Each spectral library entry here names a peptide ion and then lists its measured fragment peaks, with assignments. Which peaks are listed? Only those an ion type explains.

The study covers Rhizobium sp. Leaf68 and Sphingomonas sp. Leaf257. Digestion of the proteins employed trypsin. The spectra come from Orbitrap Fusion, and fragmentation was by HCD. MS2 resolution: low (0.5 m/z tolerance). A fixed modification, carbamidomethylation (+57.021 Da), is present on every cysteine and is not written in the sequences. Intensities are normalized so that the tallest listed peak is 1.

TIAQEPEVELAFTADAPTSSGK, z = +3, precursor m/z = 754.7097
- 120.11 = 1.00 [immonium F]
- 129.10 = 0.24 [y1-18]
- 187.15 = 0.86 [a2]
- 215.10 = 0.52 [b2]
- 286.12 = 0.17 [b3]
- 291.19 = 0.17 [y3]
- 378.27 = 0.25 [y4]
- 499.36 = 0.32 [b9(2+)]
- 543.34 = 0.32 [b5]
- 555.79 = 0.40 [b10(2+)]
- 576.34 = 0.96 [y6]
- 577.34 = 0.25 [y6 M+1]
- 591.40 = 0.19 [b11(2+)]
- 647.33 = 0.68 [y7]
- 648.27 = 0.27 [y7 M+1]
- 762.45 = 0.93 [y8]
- 763.42 = 0.24 [y8 M+1]
- 769.45 = 0.25 [b7]
- 833.46 = 0.76 [y9]
- 834.41 = 0.24 [y9 M+1]
- 851.51 = 0.23 [y17-18(2+) or b8-17]
- 868.41 = 0.18 [b8]
- 934.48 = 0.57 [y10]
- 935.51 = 0.26 [y10 M+1]
- 997.48 = 0.62 [b9]
- 998.47 = 0.29 [b9 M+1]
- 1081.46 = 0.18 [y11 or y21(2+)]
Estimated confidence: 0.99

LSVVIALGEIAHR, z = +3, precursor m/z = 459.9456
- 173.14 = 0.23 [a2]
- 175.14 = 0.21 [y1]
- 183.13 = 0.05 [b2-18]
- 201.14 = 0.23 [b2]
- 248.75 = 0.04 [y4(2+)]
- 272.15 = 0.10 [a3]
- 282.23 = 0.18 [b3-18]
- 300.16 = 0.09 [b3]
- 312.25 = 0.20 [y2]
- 341.74 = 0.10 [y6(2+)]
- 381.28 = 0.06 [b4-18]
- 383.27 = 0.30 [y3]
- 384.22 = 0.04 [y3 M+1]
- 398.34 = 0.20 [y7(2+)]
- 433.88 = 0.20 [y8(2+)]
- 490.42 = 0.16 [y9(2+)]
- 496.37 = 0.27 [y4]
- 497.37 = 0.04 [y4 M+1]
- 539.99 = 0.09 [y10(2+)]
- 625.40 = 0.15 [y5]
- 665.34 = 0.04 [y6-17]
- 682.44 = 1.00 [y6]
- 683.46 = 0.21 [y6 M+1]
- 795.49 = 0.44 [y7]
- 796.46 = 0.12 [y7 M+1]
- 866.55 = 0.61 [y8]
- 867.54 = 0.17 [y8 M+1]
- 979.58 = 0.19 [y9]
- 980.53 = 0.06 [y9 M+1]
Estimated confidence: 0.99

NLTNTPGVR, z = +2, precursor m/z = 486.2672
- 175.13 = 0.10 [y1]
- 200.13 = 0.94 [a2]
- 211.14 = 0.06 [b2-17]
- 228.08 = 0.24 [b2]
- 311.14 = 0.04 [b3-18]
- 329.22 = 0.06 [b3]
- 331.27 = 0.04 [y3]
- 411.27 = 0.09 [y4-17]
- 412.24 = 0.03 [y4-17 M+1]
- 425.27 = 0.09 [b4-18]
- 428.27 = 0.33 [y4]
- 429.19 = 0.07 [y4 M+1]
- 443.24 = 0.02 [b4]
- 511.31 = 0.04 [y5-18]
- 529.32 = 0.17 [y5]
- 626.35 = 0.07 [y6-17]
- 643.33 = 0.42 [y6]
- 644.25 = 0.07 [y6 M+1]
- 726.38 = 0.08 [y7-18]
- 744.40 = 1.00 [y7]
- 745.38 = 0.15 [y7 M+1]
Estimated confidence: 0.99